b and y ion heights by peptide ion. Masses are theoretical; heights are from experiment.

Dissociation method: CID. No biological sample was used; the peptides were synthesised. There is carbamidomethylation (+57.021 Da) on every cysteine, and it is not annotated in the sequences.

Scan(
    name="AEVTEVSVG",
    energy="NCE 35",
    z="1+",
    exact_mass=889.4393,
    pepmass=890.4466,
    peak_mz=[530.246, 629.314, 716.346, 815.415],
    int=[83, 395, 250, 999],
    ann=["b5", "b6", "b7", "b8"]
)

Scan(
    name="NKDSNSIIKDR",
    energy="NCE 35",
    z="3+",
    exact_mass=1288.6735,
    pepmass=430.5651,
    peak_mz=[175.119, 209.624, 266.166, 290.146, 322.708, 323.643, 358.172, 366.224, 380.185, 418.241, 423.246, 445.204, 466.762, 524.275, 531.325, 558.288, 559.247, 588.323, 646.279, 759.363],
    int=[65, 26, 65, 65, 39, 26, 65, 52, 39, 999, 26, 13, 376, 246, 298, 65, 52, 661, 117, 39],
    ann=["y1", "y3(2+)", "y4(2+)", "y2", "y5(2+)", "b6(2+)", "b3", "y6(2+)", "b7(2+)", "y3", "y7(2+)", "b4", "y8(2+)", "y9(2+)", "y4", "b10(2+)", "b5", "y10(2+)", "b6", "b7"]
)

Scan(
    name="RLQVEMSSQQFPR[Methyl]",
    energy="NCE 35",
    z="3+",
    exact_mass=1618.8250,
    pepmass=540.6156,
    peak_mz=[189.135, 199.629, 217.132, 249.163, 270.192, 281.161, 286.187, 313.685, 345.190, 379.205, 388.706, 398.251, 422.721, 432.222, 433.256, 466.237, 497.319, 497.742, 530.266, 561.314, 562.264, 594.296, 611.798, 626.362, 667.830, 675.827, 689.373, 716.356, 732.369, 757.403, 776.405, 844.435, 863.437, 931.467, 994.477, 1059.525],
    int=[60, 30, 30, 20, 20, 110, 519, 80, 90, 130, 180, 40, 230, 200, 719, 110, 130, 230, 380, 579, 170, 999, 50, 280, 869, 20, 290, 130, 40, 190, 100, 230, 80, 70, 20, 50],
    ann=["y1", "b3(2+)", "y3(2+)", "b4(2+)", "b2", "y4(2+)", "y2", "b5(2+)", "y5(2+)", "b6(2+)", "y6(2+)", "b3", "b7(2+)", "y7(2+)", "y3", "b8(2+)", "b4", "y8(2+)", "b9(2+)", "y4", "y9(2+)", "b10(2+)", "y10(2+)", "b5", "b11(2+)", "y11(2+)", "y5", "b12(2+)", "y12(2+)", "b6", "y6", "b7", "y7", "b8", "y8", "b9"]
)

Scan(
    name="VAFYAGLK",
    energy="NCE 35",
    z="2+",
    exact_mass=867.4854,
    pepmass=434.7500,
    peak_mz=[171.113, 317.218, 318.181, 349.697, 388.255, 481.245, 551.319, 552.282, 609.303, 698.387, 722.387, 769.424],
    int=[240, 999, 90, 140, 60, 20, 170, 60, 90, 979, 20, 120],
    ann=["b2", "y3", "b3", "y6(2+)", "y4", "b4", "y5", "b5", "b6", "y6", "b7", "y7"]
)

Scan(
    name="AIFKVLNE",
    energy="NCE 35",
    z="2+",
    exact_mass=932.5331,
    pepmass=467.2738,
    peak_mz=[148.060, 185.128, 262.103, 332.197, 375.187, 393.747, 431.755, 460.292, 474.256, 559.360, 602.351, 672.444, 749.419, 786.487],
    int=[40, 290, 290, 60, 100, 50, 40, 30, 20, 60, 100, 440, 999, 130],
    ann=["y1", "b2", "y2", "b3", "y3", "b7(2+)", "y7(2+)", "b4", "y4", "b5", "y5", "b6", "y6", "b7"]
)